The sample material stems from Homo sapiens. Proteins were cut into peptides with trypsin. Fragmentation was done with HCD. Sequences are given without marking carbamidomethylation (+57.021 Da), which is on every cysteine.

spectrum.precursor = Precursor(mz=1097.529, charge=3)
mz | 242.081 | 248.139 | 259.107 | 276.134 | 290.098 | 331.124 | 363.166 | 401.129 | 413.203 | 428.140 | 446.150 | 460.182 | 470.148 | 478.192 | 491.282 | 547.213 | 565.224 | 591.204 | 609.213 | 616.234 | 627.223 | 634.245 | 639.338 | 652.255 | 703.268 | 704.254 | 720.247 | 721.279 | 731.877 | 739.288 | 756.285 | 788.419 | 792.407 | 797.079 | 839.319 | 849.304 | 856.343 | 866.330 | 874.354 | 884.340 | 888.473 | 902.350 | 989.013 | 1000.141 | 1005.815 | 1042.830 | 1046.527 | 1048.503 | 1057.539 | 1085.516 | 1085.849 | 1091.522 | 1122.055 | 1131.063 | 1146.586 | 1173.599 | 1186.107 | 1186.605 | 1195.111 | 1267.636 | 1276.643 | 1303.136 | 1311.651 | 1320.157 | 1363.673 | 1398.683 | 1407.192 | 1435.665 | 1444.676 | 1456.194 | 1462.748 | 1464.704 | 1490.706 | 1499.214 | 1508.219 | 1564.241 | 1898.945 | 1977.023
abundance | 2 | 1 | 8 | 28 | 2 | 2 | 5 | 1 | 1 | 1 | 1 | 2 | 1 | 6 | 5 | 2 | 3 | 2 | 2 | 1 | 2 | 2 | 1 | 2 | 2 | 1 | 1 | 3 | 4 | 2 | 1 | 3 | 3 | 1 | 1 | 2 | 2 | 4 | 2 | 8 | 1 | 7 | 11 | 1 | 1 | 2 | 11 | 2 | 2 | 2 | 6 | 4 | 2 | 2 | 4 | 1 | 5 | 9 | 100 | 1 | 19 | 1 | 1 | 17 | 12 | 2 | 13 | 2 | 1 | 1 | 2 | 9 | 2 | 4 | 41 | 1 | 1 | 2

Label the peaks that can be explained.
ion	m/z
a2+	248.139
b2-NH3+	259.107
b2+	276.134
internal SDS	290.098
internal QSD	331.124
b3+	363.166
internal PTVD	413.203
b4-H2O+	460.182
b4+	478.192
y4+	491.282
b5-H2O+	547.213
b5+	565.224
b6-H2O+	634.245
y11++	639.338
b6+	652.255
b7-H2O+	721.279
y13++	731.877
b7+	739.288
y14++	788.419
y7+	792.407
a8+	874.354
b8-H2O+	884.340
y16++	888.473
b8+	902.350
y18++	989.013
y28+++	1005.815
y19++	1046.527
y29+++	1048.503
precursor-H2O+++	1091.522
y21++	1146.586
y10-NH3+	1173.599
y22-H2O++	1186.107
y22-NH3++	1186.605
y22++	1195.111
y23-H2O++	1267.636
y23++	1276.643
y24-NH3++	1311.651
y24++	1320.157
y25++	1363.673
y26-NH3++	1398.683
y26++	1407.192
y27-NH3++	1456.194
y13+	1462.748
y27++	1464.704
b28-H2O++	1499.214
b28++	1508.219
y18+	1977.023

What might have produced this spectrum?
FQSDSSSYPTVDSNSLLGQSRLETAESKEK
Match confidence: near certain